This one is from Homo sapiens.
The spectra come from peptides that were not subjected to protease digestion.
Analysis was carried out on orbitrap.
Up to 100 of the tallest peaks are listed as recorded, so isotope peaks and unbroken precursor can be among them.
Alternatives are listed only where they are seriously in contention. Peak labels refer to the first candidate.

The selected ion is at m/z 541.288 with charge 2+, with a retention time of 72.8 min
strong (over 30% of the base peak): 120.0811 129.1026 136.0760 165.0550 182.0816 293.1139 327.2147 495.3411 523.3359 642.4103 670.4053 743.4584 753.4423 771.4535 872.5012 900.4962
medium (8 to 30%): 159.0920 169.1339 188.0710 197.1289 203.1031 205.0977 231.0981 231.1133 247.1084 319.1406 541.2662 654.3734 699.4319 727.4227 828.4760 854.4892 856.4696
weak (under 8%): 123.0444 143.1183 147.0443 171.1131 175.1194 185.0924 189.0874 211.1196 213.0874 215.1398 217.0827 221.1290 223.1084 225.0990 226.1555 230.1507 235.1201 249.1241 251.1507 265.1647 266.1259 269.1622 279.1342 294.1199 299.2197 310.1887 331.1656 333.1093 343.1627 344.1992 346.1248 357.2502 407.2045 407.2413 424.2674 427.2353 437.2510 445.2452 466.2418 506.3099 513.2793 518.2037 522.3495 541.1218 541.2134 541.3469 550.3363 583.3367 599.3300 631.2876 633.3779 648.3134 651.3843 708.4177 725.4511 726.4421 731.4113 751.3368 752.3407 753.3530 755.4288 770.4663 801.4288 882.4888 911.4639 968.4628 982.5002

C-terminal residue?
Tyrosine, symbol Y.

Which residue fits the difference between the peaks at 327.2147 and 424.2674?
Observed difference: 97.0527. Matching residue: proline (P). Residue mass: 97.0528.

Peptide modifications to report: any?
No modifications to list.

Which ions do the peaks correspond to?
182.0816 is y1 +Y; 911.4639 is y7; 982.5002 is y8 +A; 171.1131 is b2 +VA; 327.2147 is b3 +R; 424.2674 is b4 +P; 523.3359 is b5 +V; 670.4053 is b6 +F; 771.4535 is b7 +T; 900.4962 is b8 +E; 293.1139 is y2-18; 310.1887 is b3-17; 407.2413 is b4-17; 506.3099 is b5-17; 753.4423 is b7-18; 882.4888 is b8-18; 143.1183 is a2; 299.2197 is a3; 495.3411 is a5; 642.4103 is a6; 743.4584 is a7; 872.5012 is a8; 169.1339 is int PV-28; 197.1289 is int PV; 203.1031 is int TE-28; 213.0874 is int TE-18; 221.1290 is int FT-28; 231.0981 is int TE; 231.1133 is int FT-18; 249.1241 is int FT; 344.1992 is int PVF; 445.2452 is int PVFT; 120.0811 is imm. F; 136.0760 is imm. Y; 294.1199 is y2-18 M+1

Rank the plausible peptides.
VARPVFTEY
Confidence: 0.99
Competing matches: none

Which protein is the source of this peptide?
Rho-related BTB domain-containing protein 3 (RHOBTB3, O94955), residues 50 to 58.

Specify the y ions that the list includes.
y1, y7 and y8.

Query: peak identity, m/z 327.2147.
For m/z 327.2147, the assignment is b3: the first 3 residues (VAR), charge 1+.